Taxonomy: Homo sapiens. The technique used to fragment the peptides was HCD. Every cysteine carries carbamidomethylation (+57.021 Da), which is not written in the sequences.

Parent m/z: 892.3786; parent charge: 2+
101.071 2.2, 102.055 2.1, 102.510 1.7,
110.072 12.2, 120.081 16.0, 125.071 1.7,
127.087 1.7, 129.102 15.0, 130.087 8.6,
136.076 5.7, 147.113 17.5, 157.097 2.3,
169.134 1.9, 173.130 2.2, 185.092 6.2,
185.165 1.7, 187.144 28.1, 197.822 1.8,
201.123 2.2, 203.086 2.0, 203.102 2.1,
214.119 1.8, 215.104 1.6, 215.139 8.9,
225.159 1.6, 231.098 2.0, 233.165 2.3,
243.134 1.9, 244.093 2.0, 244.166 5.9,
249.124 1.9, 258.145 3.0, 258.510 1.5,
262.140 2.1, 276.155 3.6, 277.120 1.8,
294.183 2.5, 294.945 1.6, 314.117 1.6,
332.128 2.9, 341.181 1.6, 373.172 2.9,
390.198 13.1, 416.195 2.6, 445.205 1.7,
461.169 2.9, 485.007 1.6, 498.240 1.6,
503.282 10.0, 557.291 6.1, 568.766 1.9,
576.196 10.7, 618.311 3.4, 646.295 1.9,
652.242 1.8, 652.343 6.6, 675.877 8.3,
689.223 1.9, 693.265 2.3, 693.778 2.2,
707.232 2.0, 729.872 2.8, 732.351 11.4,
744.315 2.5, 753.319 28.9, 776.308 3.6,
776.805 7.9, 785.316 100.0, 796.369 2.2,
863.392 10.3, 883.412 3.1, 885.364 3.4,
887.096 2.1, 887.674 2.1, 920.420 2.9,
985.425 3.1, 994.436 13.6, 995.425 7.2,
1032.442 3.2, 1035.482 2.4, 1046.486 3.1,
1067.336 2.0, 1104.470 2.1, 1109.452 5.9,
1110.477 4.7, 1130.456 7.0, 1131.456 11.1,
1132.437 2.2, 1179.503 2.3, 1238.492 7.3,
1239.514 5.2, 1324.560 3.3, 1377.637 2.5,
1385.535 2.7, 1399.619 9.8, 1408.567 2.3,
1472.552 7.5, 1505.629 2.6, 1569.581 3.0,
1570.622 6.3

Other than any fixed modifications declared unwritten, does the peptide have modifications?
Yes, this peptide has oxidation on M5.

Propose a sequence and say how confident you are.
TLPSM[+15.9949]EDMMNDINEK (almost certain, 99%)

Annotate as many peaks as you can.
m/z 147.113: y1
m/z 276.155: y2
m/z 390.198: y3
m/z 503.282: y4
m/z 618.311: y5
m/z 732.351: y6
m/z 863.392: y7
m/z 994.436: y8
m/z 1109.452: y9
m/z 1238.492: y10
m/z 1385.535: y11
m/z 693.265: y11++
m/z 1472.552: y12
m/z 785.316: y13++
m/z 215.139: b2
m/z 129.102: y1-H2O
m/z 130.087: y1-NH3
m/z 258.145: y2-H2O
m/z 373.172: y3-NH3
m/z 1408.567: y12-CH4SO
m/z 1505.629: y13-CH4SO
m/z 753.319: y13-CH4SO++
m/z 776.308: y13-H2O++
m/z 776.805: y13-NH3++
m/z 294.183: b3-H2O
m/z 187.144: a2
m/z 157.097: int PS-CO
m/z 185.092: int PS
m/z 244.093: int NE
m/z 314.117: int PSM[+15.9949]-H2O
m/z 332.128: int PSM[+15.9949]
m/z 461.169: int PSM[+15.9949]E
m/z 576.196: int PSM[+15.9949]ED
m/z 707.232: int PSM[+15.9949]EDM
m/z 102.055: imm(E)

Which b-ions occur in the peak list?
b2.

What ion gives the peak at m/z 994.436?
The peak at m/z 994.436 comes from y8, that is, the last 8 residues (MMNDINEK), charge 1+.

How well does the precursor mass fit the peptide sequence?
-2.7 ppm, based on a calculated m/z of 892.3810.

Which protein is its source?
Flavin-containing monooxygenase 3 (FMO3, P31513), residues 398 to 412.